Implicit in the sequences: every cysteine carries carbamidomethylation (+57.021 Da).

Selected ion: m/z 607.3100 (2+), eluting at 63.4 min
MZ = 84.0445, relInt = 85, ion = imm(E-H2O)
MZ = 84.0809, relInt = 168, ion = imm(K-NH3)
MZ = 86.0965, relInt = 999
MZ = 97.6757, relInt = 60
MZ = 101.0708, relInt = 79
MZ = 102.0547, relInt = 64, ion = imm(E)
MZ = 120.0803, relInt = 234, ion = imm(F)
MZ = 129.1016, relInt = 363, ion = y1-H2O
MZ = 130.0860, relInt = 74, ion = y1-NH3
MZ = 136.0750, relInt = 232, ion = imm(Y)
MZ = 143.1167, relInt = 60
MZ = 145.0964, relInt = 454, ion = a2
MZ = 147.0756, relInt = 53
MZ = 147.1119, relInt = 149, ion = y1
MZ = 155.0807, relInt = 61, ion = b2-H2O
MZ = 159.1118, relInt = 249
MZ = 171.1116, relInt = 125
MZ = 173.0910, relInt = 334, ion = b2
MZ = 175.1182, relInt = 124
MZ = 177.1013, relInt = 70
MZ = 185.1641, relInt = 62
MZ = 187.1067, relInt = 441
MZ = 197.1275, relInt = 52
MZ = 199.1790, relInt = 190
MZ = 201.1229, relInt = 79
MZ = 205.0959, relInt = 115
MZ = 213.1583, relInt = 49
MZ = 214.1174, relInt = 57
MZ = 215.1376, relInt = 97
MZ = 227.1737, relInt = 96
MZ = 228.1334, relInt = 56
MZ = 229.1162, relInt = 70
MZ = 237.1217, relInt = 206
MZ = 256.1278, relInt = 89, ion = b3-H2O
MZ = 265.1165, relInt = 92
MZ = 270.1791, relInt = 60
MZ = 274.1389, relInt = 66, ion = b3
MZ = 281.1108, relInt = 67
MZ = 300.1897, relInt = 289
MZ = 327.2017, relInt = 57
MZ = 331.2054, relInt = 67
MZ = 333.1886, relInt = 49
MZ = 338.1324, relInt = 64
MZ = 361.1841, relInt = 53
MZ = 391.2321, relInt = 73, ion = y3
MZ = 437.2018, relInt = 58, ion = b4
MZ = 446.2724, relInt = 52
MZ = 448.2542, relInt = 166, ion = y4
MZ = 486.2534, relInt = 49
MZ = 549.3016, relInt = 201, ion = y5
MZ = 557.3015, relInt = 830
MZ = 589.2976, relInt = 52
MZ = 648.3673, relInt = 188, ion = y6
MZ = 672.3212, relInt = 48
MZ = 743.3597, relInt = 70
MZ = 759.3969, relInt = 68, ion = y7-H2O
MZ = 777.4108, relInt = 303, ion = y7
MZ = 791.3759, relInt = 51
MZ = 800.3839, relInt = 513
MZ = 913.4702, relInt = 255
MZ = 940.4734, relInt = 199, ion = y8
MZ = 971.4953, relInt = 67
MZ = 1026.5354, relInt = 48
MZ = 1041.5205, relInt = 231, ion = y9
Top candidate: TATYEVTGPFK, very strong
PTMs: none; Chemical formula: C56H84N12O18; Theoretical neutral mass: 1212.6027 Da; Residues whose order the peaks leave open: T1-A2, P9-F10

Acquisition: The digest was prepared with trypsin. Setup: Q Exactive Plus, HCD.